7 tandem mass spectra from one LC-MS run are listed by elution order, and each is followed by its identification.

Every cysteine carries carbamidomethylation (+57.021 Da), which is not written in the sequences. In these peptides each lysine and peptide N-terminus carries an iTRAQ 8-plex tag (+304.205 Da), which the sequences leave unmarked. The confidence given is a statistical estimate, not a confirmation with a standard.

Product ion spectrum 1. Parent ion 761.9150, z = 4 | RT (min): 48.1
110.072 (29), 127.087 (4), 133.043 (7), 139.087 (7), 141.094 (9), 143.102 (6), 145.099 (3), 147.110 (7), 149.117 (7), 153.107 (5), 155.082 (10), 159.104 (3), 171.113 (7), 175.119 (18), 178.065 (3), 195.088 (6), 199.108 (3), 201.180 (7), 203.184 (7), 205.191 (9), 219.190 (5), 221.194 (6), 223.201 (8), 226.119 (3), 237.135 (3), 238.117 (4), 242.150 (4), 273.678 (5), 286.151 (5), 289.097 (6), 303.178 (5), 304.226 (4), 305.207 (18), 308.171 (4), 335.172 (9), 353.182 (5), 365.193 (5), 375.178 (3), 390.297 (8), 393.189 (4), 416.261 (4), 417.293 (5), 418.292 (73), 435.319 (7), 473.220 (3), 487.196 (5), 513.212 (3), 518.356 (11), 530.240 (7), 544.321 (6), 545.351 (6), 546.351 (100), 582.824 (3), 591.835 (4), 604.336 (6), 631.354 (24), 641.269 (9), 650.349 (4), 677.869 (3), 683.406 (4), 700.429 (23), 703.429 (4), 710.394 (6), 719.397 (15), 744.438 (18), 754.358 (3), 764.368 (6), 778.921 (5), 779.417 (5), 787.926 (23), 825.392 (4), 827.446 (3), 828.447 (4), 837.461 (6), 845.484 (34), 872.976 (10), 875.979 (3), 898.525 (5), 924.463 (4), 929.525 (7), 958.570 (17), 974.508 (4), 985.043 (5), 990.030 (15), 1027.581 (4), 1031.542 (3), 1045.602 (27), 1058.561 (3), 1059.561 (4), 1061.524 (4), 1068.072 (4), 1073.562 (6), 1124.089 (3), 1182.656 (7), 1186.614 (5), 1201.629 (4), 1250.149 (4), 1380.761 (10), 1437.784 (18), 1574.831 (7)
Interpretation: LQPGPTCQLAVHGPTHSLTLSQLQR selected as M+1
Match probability: 0.99
Competing matches: none in contention
Measured neutral mass: 3043.631 Da (M+1 peak)
Peak annotations:
175.119	y1
303.178	y2
416.261	y3
544.321	y4
631.354	y5
744.438	y6
845.484	y7
958.570	y8
1045.602	y9
1182.656	y10
591.835	y10++
1380.761	y12
1437.784	y13
719.397	y13++
1574.831	y14
787.926	y14++
837.461	y15++
872.976	y16++
929.525	y17++
1073.562	y19++
1124.089	y20++
418.292	b1
546.351	b2
700.429	b4
898.525	b6
1058.561	b7
1186.614	b8
286.151	y2-NH3
1027.581	y9-H2O
582.824	y10-H2O++
710.394	y13-H2O++
778.921	y14-H2O++
779.417	y14-NH3++
985.043	y18-NH3++
683.406	b4-NH3
390.297	a1
518.356	a2
127.087	internal PG-CO
155.082	internal PG
171.113	internal AV
195.088	internal HG
199.108	internal PT
226.119	internal QP
237.135	internal VH
242.150	internal QL
289.097	internal CQ
308.171	internal AVH
353.182	internal PGPT
365.193	internal AVHG
393.189	internal HGPT
473.220	internal CQLA
487.196	internal PTCQ
513.212	internal PGPTC
641.269	internal PGPTCQ
110.072	H immonium
133.043	C(cam) immonium
1059.561	b7 iso1

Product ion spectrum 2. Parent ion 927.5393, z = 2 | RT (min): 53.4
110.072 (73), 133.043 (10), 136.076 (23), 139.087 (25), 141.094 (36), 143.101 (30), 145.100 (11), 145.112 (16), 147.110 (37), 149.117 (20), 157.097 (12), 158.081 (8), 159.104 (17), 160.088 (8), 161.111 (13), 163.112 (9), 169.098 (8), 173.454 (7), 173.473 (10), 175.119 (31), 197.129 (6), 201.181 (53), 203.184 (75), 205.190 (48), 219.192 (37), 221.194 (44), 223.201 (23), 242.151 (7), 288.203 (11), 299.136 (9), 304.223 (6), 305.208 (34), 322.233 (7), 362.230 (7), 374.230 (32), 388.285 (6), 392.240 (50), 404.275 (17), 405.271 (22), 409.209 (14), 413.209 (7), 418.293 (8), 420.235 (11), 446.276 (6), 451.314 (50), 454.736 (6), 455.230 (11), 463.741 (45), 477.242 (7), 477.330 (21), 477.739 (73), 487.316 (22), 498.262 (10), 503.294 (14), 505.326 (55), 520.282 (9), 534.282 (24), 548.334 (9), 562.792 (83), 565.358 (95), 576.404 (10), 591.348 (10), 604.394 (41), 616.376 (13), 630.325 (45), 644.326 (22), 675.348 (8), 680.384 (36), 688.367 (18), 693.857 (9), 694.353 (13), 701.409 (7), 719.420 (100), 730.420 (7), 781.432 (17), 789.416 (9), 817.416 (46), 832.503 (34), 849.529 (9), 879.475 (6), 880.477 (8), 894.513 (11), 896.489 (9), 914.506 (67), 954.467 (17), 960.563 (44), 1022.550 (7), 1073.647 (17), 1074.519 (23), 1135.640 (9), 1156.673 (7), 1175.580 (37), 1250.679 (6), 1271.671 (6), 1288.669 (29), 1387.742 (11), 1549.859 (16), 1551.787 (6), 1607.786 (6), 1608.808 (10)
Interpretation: SLVDLQLTN(+0.98)NK
Match probability: 0.98
Competing matches: none in contention
Measured neutral mass: 1853.064 Da
Peak annotations:
451.314	y1
565.358	y2
680.384	y3
781.432	y4
894.513	y5
1250.679	y8
392.240	b1
505.326	b2
604.394	b3
719.420	b4
832.503	b5
960.563	b6
1073.647	b7
548.334	y2-NH3
487.316	b2-H2O
701.409	b4-H2O
1156.673	b8-H2O
477.330	a2
576.404	a3

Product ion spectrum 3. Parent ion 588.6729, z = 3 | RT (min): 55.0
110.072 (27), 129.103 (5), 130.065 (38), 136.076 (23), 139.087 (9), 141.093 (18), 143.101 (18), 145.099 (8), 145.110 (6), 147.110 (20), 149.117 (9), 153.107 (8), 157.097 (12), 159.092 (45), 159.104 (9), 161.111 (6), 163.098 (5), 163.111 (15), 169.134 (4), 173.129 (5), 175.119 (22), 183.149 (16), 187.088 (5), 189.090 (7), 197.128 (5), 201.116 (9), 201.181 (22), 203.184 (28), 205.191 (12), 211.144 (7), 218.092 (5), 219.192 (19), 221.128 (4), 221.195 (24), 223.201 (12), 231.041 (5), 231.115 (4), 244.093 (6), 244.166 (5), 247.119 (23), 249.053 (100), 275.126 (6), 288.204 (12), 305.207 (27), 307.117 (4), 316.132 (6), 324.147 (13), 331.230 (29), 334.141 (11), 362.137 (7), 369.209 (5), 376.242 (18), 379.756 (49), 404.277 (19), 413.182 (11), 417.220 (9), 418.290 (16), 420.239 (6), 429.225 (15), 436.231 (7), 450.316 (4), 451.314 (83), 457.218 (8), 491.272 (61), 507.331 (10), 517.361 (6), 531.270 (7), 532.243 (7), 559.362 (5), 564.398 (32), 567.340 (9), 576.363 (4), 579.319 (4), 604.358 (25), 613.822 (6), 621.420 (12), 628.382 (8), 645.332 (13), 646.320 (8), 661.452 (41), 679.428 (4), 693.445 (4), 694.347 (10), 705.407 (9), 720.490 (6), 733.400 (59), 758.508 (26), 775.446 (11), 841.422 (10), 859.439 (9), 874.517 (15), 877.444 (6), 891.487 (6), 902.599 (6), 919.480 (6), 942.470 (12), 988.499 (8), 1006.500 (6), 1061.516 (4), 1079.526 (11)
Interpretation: ADLEWSPPLK
Match probability: 0.99
Competing matches: none in contention
Measured neutral mass: 1762.997 Da | Peptide ends: one end was not made by the enzyme
Peak annotations:
451.314	y1
564.398	y2
661.452	y3
331.230	y3++
758.508	y4
379.756	y4++
491.272	b2
604.358	b3
733.400	b4
919.480	b5
1006.500	b6
988.499	b6-H2O
576.363	a3
705.407	a4
891.487	a5
159.092	W immonium

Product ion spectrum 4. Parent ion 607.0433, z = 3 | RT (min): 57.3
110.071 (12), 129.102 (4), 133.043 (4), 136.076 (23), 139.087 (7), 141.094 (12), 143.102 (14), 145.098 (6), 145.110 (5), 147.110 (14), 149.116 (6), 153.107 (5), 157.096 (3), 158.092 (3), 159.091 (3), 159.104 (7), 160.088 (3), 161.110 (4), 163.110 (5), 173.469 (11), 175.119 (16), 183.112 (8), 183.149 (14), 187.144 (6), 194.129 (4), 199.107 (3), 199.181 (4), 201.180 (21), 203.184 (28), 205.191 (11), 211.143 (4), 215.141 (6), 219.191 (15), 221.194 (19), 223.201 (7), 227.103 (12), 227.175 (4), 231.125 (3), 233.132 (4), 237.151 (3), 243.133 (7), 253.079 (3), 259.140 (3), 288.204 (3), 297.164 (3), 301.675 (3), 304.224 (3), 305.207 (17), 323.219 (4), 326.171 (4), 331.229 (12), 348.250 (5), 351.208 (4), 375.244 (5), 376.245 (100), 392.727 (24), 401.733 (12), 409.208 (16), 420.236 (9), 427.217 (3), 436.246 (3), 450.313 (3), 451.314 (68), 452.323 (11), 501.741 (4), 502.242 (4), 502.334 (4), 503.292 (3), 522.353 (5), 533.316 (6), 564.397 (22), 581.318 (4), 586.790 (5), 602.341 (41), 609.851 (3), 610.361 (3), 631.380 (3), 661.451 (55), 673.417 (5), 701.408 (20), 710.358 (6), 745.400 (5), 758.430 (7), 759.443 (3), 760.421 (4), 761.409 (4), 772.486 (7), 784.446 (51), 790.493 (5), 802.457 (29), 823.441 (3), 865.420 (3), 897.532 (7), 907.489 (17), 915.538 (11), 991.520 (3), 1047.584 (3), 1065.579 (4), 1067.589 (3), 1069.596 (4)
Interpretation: APEVTILEPLK selected as M+1
Match probability: 0.99
Competing matches: none in contention
Measured neutral mass: 1818.108 Da (M+1 peak)
Peak annotations:
451.314	y1
564.397	y2
661.451	y3
331.229	y3++
790.493	y4
673.417	y9++
376.245	b1
602.341	b3
701.408	b4
802.457	b5
915.538	b6
772.486	y4-H2O
784.446	b5-H2O
897.532	b6-H2O
348.250	a1
183.149	internal PL-CO
199.107	internal PE-CO
199.181	internal IL-CO
211.143	internal PL
227.103	internal PE
227.175	internal IL
243.133	internal LE
326.171	internal PEV
427.217	internal PEVT

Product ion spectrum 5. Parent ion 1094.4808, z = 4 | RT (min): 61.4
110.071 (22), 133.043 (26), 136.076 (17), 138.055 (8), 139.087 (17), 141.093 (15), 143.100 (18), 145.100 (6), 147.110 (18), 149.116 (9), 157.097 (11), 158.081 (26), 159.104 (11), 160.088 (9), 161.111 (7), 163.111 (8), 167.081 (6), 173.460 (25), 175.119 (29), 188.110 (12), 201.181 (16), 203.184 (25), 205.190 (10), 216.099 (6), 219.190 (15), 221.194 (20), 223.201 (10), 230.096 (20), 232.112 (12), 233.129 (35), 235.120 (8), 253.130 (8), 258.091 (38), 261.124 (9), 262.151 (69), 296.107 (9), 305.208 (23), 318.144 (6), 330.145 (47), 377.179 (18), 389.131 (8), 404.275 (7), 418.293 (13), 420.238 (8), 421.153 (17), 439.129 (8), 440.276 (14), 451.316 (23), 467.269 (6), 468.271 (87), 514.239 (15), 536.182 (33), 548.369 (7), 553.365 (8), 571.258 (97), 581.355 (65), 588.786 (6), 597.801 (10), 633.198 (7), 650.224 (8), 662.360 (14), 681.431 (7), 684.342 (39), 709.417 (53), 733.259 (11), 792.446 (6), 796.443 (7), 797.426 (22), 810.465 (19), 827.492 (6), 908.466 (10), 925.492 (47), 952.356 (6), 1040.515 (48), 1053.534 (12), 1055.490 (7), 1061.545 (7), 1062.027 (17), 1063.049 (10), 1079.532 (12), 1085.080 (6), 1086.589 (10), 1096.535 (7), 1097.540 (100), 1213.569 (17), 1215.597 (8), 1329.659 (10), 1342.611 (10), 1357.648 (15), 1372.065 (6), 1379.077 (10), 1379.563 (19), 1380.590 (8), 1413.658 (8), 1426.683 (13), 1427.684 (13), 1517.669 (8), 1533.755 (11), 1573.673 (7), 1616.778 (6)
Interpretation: YIQTDN(+0.98)GPYCVPCYDNTFANTCAECQQLIGHDSR selected as M+2
Match probability: 0.90
Competing matches: none in contention
From protein: Four and a half LIM domains protein 3 (FHL3, A0A8D1PED3) | Measured neutral mass: 4373.894 Da (M+2 peak)
Peak annotations:
175.119	y1
262.151	y2
377.179	y3
514.239	y4
571.258	y5
684.342	y6
797.426	y7
1053.534	y9
1213.569	y10
1342.611	y11
1413.658	y12
1573.673	y13
1379.077	y23++
468.271	b1
581.355	b2
709.417	b3
810.465	b4
925.492	b5
1040.515	b6
1097.540	b7
1357.648	b9
1517.669	b10
1616.778	b11
792.446	b4-H2O
908.466	b5-NH3
1079.532	b7-H2O
440.276	a1
553.365	a2
681.431	a3
1329.659	a9
216.099	internal NT
230.096	internal PC-CO
233.129	internal PY-CO
258.091	internal PC
261.124	internal PY
318.144	internal GPY
389.131	internal TDN(+0.98)G
421.153	internal PYC
439.129	internal CYD
536.182	internal PCYD
650.224	internal PCYDN
110.071	H immonium
133.043	C(cam) immonium
136.076	Y immonium

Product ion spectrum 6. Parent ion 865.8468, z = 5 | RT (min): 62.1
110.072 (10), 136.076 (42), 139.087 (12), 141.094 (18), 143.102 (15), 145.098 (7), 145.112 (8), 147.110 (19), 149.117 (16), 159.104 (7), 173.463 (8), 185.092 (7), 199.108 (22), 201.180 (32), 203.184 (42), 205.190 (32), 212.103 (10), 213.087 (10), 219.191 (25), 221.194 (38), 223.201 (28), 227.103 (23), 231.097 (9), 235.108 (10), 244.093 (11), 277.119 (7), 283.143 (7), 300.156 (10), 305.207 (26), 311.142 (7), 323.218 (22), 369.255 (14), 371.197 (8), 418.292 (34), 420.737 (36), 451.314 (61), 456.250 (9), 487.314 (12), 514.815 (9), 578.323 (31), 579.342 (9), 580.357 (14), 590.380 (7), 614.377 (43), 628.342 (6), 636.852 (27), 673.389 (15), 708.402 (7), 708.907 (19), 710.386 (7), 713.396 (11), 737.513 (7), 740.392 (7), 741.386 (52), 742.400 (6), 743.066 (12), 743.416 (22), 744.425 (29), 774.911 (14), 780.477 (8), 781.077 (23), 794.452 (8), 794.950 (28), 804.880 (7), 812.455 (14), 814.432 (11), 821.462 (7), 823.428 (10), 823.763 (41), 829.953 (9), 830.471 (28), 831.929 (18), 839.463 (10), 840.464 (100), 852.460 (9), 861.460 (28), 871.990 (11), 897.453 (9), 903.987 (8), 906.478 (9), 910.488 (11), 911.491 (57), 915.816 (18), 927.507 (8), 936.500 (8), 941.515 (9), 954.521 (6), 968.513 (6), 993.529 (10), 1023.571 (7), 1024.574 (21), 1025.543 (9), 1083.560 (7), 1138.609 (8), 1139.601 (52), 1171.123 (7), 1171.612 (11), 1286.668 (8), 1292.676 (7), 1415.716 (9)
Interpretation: KYQEDFENMKDQIYFMQTETPEYK selected as M+3
Match probability: 0.95
Competing matches: none in contention
Measured neutral mass: 4324.198 Da (M+3 peak)
Peak annotations:
451.314	y1
614.377	y2
743.416	y3
840.464	y4
420.737	y4++
941.515	y5
1171.612	y7
737.513	b1
369.255	b1++
514.815	b3++
579.342	b4++
636.852	b5++
710.386	b6++
774.911	b7++
831.929	b8++
897.453	b9++
1171.123	b11++
781.077	b11+++
823.763	b12+++
861.460	b13+++
915.816	b14+++
628.342	b5-NH3++
823.428	b8-NH3++
136.076	Y immonium
744.425	y3 iso1

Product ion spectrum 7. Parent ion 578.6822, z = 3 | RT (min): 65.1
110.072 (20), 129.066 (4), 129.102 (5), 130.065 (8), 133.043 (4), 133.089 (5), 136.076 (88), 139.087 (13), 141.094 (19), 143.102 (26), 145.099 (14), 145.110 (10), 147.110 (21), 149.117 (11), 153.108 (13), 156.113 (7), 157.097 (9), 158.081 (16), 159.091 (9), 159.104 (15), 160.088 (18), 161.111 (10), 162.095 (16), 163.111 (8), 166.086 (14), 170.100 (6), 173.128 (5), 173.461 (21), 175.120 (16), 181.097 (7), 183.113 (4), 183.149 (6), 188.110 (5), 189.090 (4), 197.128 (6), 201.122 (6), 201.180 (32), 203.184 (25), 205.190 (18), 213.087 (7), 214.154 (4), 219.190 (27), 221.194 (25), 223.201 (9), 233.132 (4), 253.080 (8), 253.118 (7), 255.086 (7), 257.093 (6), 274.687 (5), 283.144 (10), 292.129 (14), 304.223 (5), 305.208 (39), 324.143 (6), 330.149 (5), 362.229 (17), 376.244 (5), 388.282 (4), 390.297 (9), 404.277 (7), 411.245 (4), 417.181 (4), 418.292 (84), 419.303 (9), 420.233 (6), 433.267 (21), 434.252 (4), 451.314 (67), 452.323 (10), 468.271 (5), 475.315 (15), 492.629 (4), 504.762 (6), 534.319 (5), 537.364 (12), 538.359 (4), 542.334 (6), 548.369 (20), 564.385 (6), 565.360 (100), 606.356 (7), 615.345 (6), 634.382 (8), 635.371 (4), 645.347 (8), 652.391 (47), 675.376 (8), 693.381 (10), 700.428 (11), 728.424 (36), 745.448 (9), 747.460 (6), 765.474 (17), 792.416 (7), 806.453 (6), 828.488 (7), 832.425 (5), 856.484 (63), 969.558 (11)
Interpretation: IFYQILSNK
Match probability: 0.99
Competing matches: none in contention
Measured neutral mass: 1733.025 Da | Peptide ends: one end was not made by the enzyme
Peak annotations:
451.314	y1
652.391	y3
765.474	y4
418.292	b1
565.360	b2
728.424	b3
856.484	b4
969.558	b5
634.382	y3-H2O
635.371	y3-NH3
747.460	y4-H2O
390.297	a1
537.364	a2
700.428	a3
828.488	a4
136.076	Y immonium
305.208	intact tag

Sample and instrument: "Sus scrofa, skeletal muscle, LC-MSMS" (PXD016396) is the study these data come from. The specimen is from Sus scrofa domesticus. Weaned piglets were fed a control diet (1.31% lysine), a lysine-deficient diet (0.83%), or a lysine-deficient diet followed by rescue with the control level, to test whether satellite cells and the mTORC1 pathway mediate lysine-driven muscle growth. Longissimus dorsi muscle from day 28 was analysed by 8-plex iTRAQ proteomics, with the three diet groups multiplexed in each run. Sample conditions: run type: fraction series; strain: Duroc x Landrace x Large White crossbred; material: longissimus dorsi skeletal muscle; multiplexed diets: control (1.31% lysine), lysine deficiency (0.83% lysine), lysine rescue, pooled reference; fraction: 14. Peptides were produced with trypsin as the protease. MS2 spectra: HCD, acquired on Orbitrap Fusion.